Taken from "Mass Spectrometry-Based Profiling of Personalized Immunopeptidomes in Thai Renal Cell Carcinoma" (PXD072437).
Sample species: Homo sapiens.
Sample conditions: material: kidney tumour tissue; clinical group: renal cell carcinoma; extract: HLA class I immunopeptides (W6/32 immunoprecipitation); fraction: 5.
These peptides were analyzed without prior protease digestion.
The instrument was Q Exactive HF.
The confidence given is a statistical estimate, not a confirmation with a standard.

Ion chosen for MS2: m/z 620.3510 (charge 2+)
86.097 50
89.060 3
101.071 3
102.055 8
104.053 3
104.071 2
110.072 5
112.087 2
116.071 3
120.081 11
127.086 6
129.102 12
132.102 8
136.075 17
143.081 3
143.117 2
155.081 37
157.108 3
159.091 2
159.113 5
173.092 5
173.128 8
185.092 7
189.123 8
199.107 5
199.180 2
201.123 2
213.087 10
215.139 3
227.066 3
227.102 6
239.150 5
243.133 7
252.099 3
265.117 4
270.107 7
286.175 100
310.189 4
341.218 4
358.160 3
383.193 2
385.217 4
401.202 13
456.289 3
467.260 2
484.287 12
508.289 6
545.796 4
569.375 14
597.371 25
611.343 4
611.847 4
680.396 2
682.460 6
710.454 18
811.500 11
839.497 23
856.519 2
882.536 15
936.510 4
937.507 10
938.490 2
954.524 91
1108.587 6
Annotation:
* 132.102 = y1 +L
* 189.123 = y2 +G
* 286.175 = y3 +P
* 401.202 = y4 +D
* 385.217 = b3 +REV
* 484.287 = b4 +V
* 597.371 = b5 +I
* 710.454 = b6 +L
* 839.497 = b7 +E
* 954.524 = b8 +D
* 383.193 = y4-H2O
* 467.260 = b4-NH3
* 936.510 = b8-H2O
* 545.796 = b10-H2O 2+
* 456.289 = a4
* 569.375 = a5
* 682.460 = a6
* 811.500 = a7
* 611.343 = precursor-H2O 2+
* 127.086 = PG-CO internal
* 155.081 = PG internal
* 185.092 = DP-CO internal
* 213.087 = DP internal
* 215.139 = LE-CO internal
* 243.133 = LE internal
* 270.107 = DPG internal
* 358.160 = LED internal
* 86.097 = imm L/I
* 102.055 = imm E
* 112.087 = imm R-NH3
* 611.847 = precursor-H2O 2+ M+1
Ranking:
1. REVVILEDPGL	confident
Theoretical neutral mass: 1238.6871 Da
Explained intensity: 75%
Bond coverage: 8 of 10
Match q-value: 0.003
Organism: Homo sapiens
Measured neutral mass: 1238.687 Da